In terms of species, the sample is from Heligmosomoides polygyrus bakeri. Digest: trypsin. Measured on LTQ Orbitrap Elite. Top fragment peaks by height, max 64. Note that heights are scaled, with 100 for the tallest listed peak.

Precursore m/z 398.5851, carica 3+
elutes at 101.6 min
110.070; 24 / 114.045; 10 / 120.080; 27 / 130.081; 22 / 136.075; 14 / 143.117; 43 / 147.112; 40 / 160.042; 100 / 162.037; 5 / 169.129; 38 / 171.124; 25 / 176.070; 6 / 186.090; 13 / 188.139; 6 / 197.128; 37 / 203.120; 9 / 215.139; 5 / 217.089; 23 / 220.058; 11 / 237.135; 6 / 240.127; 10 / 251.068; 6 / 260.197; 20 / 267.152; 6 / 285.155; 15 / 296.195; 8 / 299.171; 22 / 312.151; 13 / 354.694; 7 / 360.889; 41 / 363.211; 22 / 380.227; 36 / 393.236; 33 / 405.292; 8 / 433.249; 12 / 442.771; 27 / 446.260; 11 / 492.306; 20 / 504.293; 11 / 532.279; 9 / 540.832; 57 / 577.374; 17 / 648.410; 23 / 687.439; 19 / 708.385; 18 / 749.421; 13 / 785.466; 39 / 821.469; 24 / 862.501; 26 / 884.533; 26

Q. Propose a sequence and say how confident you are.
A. LPVVHAFGILK
Estimated confidence: firm, 99%

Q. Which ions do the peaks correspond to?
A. 147.112 -> y1, 260.197 -> y2, 577.374 -> y5, 648.410 -> y6, 785.466 -> y7, 393.236 -> y7²⁺, 884.533 -> y8, 442.771 -> y8²⁺, 492.306 -> y9²⁺, 540.832 -> y10²⁺, 360.889 -> y10³⁺, 821.469 -> b8, 296.195 -> int. PVV, 504.293 -> int. PVVHA, 110.070 -> imm(H), 120.080 -> imm(F)